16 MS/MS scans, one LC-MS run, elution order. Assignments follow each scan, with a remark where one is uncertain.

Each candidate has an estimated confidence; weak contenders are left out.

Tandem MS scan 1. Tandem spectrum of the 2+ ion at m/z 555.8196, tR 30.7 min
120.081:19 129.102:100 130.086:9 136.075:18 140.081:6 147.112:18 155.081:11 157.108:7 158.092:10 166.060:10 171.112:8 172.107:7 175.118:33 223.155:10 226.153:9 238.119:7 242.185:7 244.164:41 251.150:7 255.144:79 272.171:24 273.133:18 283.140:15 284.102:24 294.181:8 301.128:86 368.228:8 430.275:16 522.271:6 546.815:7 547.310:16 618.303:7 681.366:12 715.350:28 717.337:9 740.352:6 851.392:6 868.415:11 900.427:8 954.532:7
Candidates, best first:
  RPQALDAALR [70%]
Fragment assignments:
y1	175.12
y4	430.28
precursor-NH3²⁺	547.31
b6	681.37
y1-NH3	158.09
y9	954.53
y1-H2O	157.11
precursor-H2O²⁺	546.82

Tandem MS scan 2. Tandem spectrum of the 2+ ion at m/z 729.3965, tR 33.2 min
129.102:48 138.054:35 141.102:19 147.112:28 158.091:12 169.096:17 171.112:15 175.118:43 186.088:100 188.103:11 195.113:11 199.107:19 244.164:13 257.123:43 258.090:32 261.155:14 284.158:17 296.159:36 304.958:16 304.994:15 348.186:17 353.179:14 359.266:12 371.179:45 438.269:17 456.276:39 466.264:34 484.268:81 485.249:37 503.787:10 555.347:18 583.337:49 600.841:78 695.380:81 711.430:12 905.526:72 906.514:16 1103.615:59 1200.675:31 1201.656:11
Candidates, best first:
  ANAPPTPLPLHSNK isolated at M+1 [99%]
Formula: C65H105N19O19
Cleavages seen: 10 of 13
Residues whose order the peaks leave open: A1-N2, P7-L8, P9-L10
Fragment assignments:
b2	186.09
y6	695.38
y11²⁺	600.84
y8	905.53
y10	1103.62
y1-H2O	129.10
b3	257.12
y4	485.25
internal-PPT	296.16
y11	1200.68
y1	147.11
internal-PT	199.11
internal-AP-CO	141.10
y3	348.19
internal-AP	169.10
internal-PT-CO	171.11
y2	261.16
a2	158.09
internal-PP	195.11
y9²⁺	503.79

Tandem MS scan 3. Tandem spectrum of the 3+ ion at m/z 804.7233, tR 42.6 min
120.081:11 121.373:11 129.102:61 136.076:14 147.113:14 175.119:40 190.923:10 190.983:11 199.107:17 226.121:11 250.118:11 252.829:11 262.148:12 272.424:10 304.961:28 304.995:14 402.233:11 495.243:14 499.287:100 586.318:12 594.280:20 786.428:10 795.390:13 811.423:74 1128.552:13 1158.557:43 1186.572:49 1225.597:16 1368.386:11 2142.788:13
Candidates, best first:
  GPSQMRPTPSFPTSEPQSPPTGK isolated at M+1 [90%]
Formula: C104H163N29O35S
Cleavages seen: 7 of 22
Residues whose order the peaks leave open: G1-F11, T13-E15, P16-Q17, P20-G22
Fragment assignments:
y5	499.29
y8	811.42
y1-H2O	129.10
b11	1186.57
internal-PT	199.11
y12	1225.60
y1	147.11
y11	1128.55
y6	586.32
imm F	120.08
y4	402.23

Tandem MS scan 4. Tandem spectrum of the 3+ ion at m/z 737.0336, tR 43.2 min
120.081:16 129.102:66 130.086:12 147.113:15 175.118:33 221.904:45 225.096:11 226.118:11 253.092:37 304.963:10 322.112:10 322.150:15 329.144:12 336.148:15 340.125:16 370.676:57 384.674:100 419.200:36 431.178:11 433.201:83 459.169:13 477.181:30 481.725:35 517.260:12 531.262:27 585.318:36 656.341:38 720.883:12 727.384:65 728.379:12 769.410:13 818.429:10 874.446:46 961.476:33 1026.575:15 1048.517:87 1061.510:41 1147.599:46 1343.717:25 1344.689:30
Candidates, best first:
  DHSHPPPPPVVSSFAASHSVR isolated at M+1 [99%]
Formula: C98H146N30O29
Cleavages seen: 15 of 20
Residues whose order the peaks leave open: D1-H2, S17-V20
Fragment assignments:
b7²⁺	384.67
y10	1048.52
b8²⁺	433.20
y7	727.38
y11	1147.60
y8	874.45
b10	1061.51
y6	656.34
b2	253.09
internal-SHPP	419.20
y5	585.32
b9²⁺	481.73
y9	961.48
y1	175.12
b4	477.18
b10²⁺	531.26
y13	1343.72
imm F	120.08
b3	340.13
b6²⁺	336.15
internal-SHP	322.15
y15²⁺	769.41
b4-H2O	459.17
y14²⁺	720.88
a2	225.10
b3-H2O	322.11

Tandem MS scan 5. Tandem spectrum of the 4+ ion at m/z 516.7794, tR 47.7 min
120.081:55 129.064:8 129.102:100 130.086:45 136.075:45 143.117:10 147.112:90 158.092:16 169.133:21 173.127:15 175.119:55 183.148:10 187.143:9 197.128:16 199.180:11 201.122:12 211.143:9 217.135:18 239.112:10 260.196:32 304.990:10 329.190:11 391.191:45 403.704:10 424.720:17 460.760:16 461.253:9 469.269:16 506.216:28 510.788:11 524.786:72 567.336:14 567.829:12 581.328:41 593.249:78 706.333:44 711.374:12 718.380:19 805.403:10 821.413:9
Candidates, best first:
  KVLHSFHAQLPVLSDSER isolated at M+1 [99%]
Formula: C92H147N27O27
Cleavages seen: 9 of 17
Residues whose order the peaks leave open: K1-A8, S16-E17
Fragment assignments:
y5	593.25
b9²⁺	524.79
y1	175.12
imm F	120.08
y3	391.19
y6	706.33
b10²⁺	581.33
y4	506.22
internal-PV-CO	169.13
y1-NH3	158.09
internal-PV	197.13
b8²⁺	460.76
internal-LS-CO	173.13
internal-LS	201.12
y7	805.40
b2-NH3	211.14

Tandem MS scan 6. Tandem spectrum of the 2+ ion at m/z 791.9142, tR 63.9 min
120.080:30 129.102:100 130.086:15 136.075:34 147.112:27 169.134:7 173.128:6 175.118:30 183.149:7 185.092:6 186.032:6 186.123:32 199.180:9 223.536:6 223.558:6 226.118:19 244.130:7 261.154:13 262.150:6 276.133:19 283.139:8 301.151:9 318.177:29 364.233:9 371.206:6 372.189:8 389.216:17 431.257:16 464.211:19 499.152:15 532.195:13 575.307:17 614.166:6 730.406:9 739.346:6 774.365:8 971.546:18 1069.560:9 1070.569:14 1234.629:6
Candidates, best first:
  YGKDFGAIAEVIGNK isolated at M+1 [99%]
Formula: C72H112N18O22
Cleavages seen: 7 of 14
Residues whose order the peaks leave open: Y1-D4, G6-I8, A9-V11
Fragment assignments:
y1-H2O	129.10
imm Y	136.08
imm F	120.08
y3	318.18
y1	147.11
internal-FGA	276.13
b4	464.21
y10	971.55
internal-FGAI	389.22
y4	431.26
y1-NH3	130.09
y2	261.15
y7	730.41
y3-NH3	301.15
y2-NH3	244.13

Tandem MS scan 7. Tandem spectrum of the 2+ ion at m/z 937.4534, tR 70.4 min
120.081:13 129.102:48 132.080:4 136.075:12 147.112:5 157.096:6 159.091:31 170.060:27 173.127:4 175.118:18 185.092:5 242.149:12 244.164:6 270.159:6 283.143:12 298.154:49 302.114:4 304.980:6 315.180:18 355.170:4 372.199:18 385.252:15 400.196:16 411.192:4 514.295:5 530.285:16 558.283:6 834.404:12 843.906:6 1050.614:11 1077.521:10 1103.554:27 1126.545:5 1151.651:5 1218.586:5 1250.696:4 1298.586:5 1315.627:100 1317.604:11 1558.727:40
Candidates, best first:
  WKGWPDSTNTWEPLR isolated at M+1 [99%]
Formula: C87H121N23O24
Cleavages seen: 9 of 14
Residues whose order the peaks leave open: S7-W11, P13-L14
Fragment assignments:
y11	1315.63
b2-NH3	298.15
y13	1558.73
imm W	159.09
y9	1103.55
b3	372.20
b2	315.18
y1	175.12
a4	530.29
y3	385.25
b4	558.28
y14²⁺	843.91
y10	1218.59
y11-NH3	1298.59
y4	514.30
b3-NH3	355.17

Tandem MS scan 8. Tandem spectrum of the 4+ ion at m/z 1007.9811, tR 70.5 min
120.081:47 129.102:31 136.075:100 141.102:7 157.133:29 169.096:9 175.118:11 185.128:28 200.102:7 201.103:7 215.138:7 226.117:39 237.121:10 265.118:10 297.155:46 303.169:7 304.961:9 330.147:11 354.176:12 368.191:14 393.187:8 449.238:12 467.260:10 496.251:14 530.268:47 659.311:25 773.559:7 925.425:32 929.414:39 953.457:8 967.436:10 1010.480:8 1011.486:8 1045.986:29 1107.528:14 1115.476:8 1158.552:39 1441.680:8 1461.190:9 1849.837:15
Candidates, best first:
  AIYTPAQAQYPMTGFAPQAGLPSHSVQVADHFDGNSPR isolated at M+2 [90%]
Formula: C179H264N50O55S
Cleavages seen: 13 of 37
Residues whose order the peaks leave open: A1-I2, Y3-T4, P5-Y10, P11-A16, P17-Q18, G20-L21, P22-S25, V26-V28, A29-D30, H31-D33, N35-P37
Fragment assignments:
imm Y	136.08
imm F	120.08
y5	530.27
internal-PAQ	297.16
y8	929.41
internal-PQ	226.12
y22²⁺	1158.55
y17²⁺	925.43
y20²⁺	1045.99
a2	157.13
b2	185.13
internal-PAQAQY	659.31
y17	1849.84
b10	1107.53
internal-PAQAQ	496.25
internal-PAQA	368.19
internal-PQAG	354.18
b4	449.24
internal-PMT	330.15
y1	175.12
internal-YT	265.12
internal-PQAGL	467.26
y4²⁺	237.12
internal-PA	169.10
y19²⁺	1010.48
y13	1441.68
y10	1115.48
internal-AQ	200.10
internal-PA-CO	141.10

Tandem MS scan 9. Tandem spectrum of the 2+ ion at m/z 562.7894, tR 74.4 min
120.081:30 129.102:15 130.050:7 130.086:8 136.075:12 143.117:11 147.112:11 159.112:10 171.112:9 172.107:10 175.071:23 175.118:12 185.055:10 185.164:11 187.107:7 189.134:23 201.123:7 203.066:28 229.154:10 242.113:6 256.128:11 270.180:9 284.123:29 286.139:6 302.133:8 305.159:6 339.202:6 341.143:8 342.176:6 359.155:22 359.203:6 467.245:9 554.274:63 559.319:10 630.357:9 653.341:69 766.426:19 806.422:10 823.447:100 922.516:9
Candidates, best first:
  DSVGLVSMFR[Methyl] [90%]
Formula: C49H81N13O15S
Cleavages seen: 7 of 9
Residues whose order the peaks leave open: D1-S2, M8-F9
Fragment assignments:
y7	823.45
y5	653.34
y4	554.27
imm F	120.08
b3-H2O	284.12
b2	203.07
y1	189.13
a2	175.07
b4	359.16
y6	766.43
internal-GL-CO	143.12
y1-NH3	172.11
b2-H2O	185.06
y7-NH3	806.42
internal-SV-CO	159.11
y3	467.25
internal-VGL	270.18
internal-GL	171.11
y8	922.52
b4-H2O	341.14
b3	302.13
internal-SV	187.11

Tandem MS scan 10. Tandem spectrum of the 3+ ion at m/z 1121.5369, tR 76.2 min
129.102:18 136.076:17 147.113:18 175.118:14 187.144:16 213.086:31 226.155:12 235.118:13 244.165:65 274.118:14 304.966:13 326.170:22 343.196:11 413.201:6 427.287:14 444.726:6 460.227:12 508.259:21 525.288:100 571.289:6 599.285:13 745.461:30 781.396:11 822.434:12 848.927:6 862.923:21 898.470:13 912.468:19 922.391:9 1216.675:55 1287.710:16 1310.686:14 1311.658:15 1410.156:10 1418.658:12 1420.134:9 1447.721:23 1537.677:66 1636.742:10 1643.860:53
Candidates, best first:
  RRPDHPEFNPTTLYVPEEFLNSC[Carbamidomethyl]TPGMR isolated at M+2 [90%]
Formula: C147H222N42O45S2
Cleavages seen: 8 of 27
Residues whose order the peaks leave open: R1-D4, H5-E7, F8-L13, P16-L20, N21-T24, P25-M27
Fragment assignments:
b4	525.29
y13	1537.68
internal-PD	213.09
internal-VPE	326.17
b4-NH3	508.26
b14²⁺	862.92
b15²⁺	912.47
imm Y	136.08
y1	175.12
internal-HP	235.12
y24²⁺	1418.66
y4	460.23
b13²⁺	781.40
y24-NH3²⁺	1410.16
y14	1636.74
y8	922.39
b7²⁺	444.73

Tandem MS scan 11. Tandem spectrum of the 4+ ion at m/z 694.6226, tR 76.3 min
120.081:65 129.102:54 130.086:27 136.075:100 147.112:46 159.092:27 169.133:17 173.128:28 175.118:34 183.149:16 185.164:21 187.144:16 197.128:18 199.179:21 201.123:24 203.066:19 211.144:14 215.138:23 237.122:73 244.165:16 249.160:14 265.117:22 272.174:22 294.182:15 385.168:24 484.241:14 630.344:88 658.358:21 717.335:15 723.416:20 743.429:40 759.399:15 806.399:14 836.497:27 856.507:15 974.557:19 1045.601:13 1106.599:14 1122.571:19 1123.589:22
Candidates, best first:
  KHVASSLLVSDTSTELSYILPSEAVK isolated at M+1 [90%]
Formula: C123H204N30O42
Cleavages seen: 7 of 25
Residues whose order the peaks leave open: K1-L7, V9-L16, S17-Y18, P21-V25
Fragment assignments:
imm Y	136.08
y6	630.34
y1-H2O	129.10
y1	147.11
y7	743.43
y1-NH3	130.09
b8	836.50
internal-PSEA	385.17
b7	723.42
y8	856.51
y10	1106.60
internal-PSEAV	484.24

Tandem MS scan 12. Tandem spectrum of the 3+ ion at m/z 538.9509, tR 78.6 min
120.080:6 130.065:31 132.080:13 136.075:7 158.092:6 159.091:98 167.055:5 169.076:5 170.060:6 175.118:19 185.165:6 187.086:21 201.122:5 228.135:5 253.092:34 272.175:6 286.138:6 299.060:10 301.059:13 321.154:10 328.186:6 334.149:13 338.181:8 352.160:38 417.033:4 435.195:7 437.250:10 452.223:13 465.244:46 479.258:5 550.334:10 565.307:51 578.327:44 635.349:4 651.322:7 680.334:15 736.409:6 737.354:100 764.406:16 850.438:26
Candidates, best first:
  HDVILWLGDLNYR isolated at M+1 [99%]
Formula: C75H112N20O20
Cleavages seen: 11 of 12
Residues whose order the peaks leave open: H1-D2
Fragment assignments:
y6	737.35
imm W	159.09
y4	565.31
b4	465.24
b5	578.33
b3	352.16
b2	253.09
y7	850.44
y1	175.12
b6	764.41
y5	680.33
b3-H2O	334.15
y3	452.22
y2-NH3	321.15
a5	550.33
a4	437.25
y2	338.18
imm Y	136.08
y3-NH3	435.20
internal-LGD	286.14
a6	736.41
y1-NH3	158.09
internal-DVI	328.19
internal-LN	228.14

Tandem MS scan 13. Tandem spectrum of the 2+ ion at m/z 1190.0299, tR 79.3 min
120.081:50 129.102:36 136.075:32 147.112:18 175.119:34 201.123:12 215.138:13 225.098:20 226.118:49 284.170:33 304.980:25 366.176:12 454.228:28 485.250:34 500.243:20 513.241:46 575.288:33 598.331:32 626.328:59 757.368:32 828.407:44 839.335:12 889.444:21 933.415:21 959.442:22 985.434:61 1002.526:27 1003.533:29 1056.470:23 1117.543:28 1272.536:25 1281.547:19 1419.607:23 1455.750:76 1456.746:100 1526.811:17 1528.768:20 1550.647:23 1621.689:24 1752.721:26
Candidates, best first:
  FIDHLMAMFSEAPSWDSEHK isolated at M+1 [99%]
Formula: C107H152N26O32S2
Cleavages seen: 11 of 19
Residues whose order the peaks leave open: F1-H4, S10-E11, P13-D16, S17-E18
Fragment assignments:
y8	985.43
b5	626.33
imm F	120.08
b4	513.24
b7	828.41
y1-H2O	129.10
a4	485.25
y2	284.17
a5	598.33
b6	757.37
y15	1752.72
y11	1272.54
y14	1621.69
y13	1550.65
y9	1056.47
y12	1419.61
b8	959.44
y16²⁺	933.42
y4	500.24
y1	147.11
internal-IDH	366.18

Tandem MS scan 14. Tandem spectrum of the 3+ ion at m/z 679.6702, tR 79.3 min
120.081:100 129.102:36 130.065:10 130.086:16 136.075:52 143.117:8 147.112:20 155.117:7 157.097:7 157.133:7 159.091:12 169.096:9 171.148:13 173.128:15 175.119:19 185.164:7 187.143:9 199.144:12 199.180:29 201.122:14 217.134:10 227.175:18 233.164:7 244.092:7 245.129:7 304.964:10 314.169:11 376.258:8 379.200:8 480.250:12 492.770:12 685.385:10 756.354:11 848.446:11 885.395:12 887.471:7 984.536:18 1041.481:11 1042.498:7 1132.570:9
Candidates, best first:
  KSLIDQYFGVEFETTMK isolated at M+1 [99%]
Formula: C93H142N20O29S
Cleavages seen: 8 of 16
Residues whose order the peaks leave open: K1-Q6, G9-V10, F12-E13, T15-M16
Fragment assignments:
imm F	120.08
imm Y	136.08
y1-H2O	129.10
internal-LI-CO	199.18
y1	147.11
internal-LI	227.18
y1-NH3	130.09
internal-SL-CO	173.13
internal-SL	201.12
y7	885.40
y4	480.25
y6	756.35
b7	848.45
y9	1041.48
b6	685.39
y3	379.20
internal-GV	157.10
internal-DQ	244.09

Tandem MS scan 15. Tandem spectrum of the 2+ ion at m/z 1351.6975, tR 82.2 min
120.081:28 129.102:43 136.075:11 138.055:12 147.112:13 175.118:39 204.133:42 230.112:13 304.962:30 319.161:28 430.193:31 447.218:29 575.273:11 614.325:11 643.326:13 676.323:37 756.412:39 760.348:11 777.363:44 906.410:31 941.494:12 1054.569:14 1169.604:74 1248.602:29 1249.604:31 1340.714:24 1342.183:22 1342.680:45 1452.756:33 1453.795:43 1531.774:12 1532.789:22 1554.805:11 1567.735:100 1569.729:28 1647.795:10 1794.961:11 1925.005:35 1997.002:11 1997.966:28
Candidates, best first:
  RVQQMIGQIDGLITQLETTQQDGK isolated at M+2 [90%]
  RVQQMIGQIDGLITQ[Deamidated]LETTQQDGK isolated at M+1 [5%]
Formula: C113H194N34O40S
Cleavages seen: 14 of 23
Residues whose order the peaks leave open: R1-M5, G7-Q8, G11-I13, T14-L16
Fragment assignments (first sequence):
b10	1169.60
precursor-NH3²⁺ M+1	1342.68
y7	777.36
y1-H2O	129.10
y2	204.13
b6	756.41
y6	676.32
y4-NH3	430.19
y11 M+1	1249.60
y8	906.41
y4	447.22
y11	1248.60
y3	319.16
y14 M+1	1532.79
precursor-NH3²⁺	1342.18
b9	1054.57
internal-TQ	230.11
b5	643.33
y1	147.11
y14	1531.77
b8	941.49
b16	1794.96
y7-NH3	760.35
y5	575.27

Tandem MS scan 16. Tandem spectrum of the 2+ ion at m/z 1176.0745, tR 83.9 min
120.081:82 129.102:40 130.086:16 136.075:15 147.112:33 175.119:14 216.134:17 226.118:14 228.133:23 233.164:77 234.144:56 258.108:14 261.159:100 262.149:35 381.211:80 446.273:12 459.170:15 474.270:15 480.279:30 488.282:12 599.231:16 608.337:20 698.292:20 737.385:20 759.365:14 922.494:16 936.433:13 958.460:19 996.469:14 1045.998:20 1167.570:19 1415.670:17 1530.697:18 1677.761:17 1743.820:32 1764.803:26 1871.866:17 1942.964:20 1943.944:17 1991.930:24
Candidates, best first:
  LFVGGLSFDTNEQALEQVFSK and a sodium ion in place of a proton (+21.982 Da), position not fixed by the fragments [90%]
Fragment assignments:
b2	261.16
imm F	120.08
y3	381.21
a2	233.16
y2	234.14
y1-H2O	129.10
y1	147.11
b16	1743.82
y4	480.28
y15	1764.80
y18	1991.93
internal-QV	228.13
y6	737.39
y5	608.34
y19²⁺	1046.00
precursor-NH3²⁺	1167.57
y13	1530.70
y2-H2O	216.13
y14	1677.76
b17	1871.87
y12	1415.67
y1-NH3	130.09
b5	474.27
internal-EQ	258.11
y18²⁺	996.47
a5	446.27

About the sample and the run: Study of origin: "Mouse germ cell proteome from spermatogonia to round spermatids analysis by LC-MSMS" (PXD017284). Organism of origin: Mus musculus. Conditions of this sample: material: male germ cells; fraction: fraction 4. Proteolysis was carried out with trypsin. Fragmentation by HCD; spectra measured on Q Exactive HF.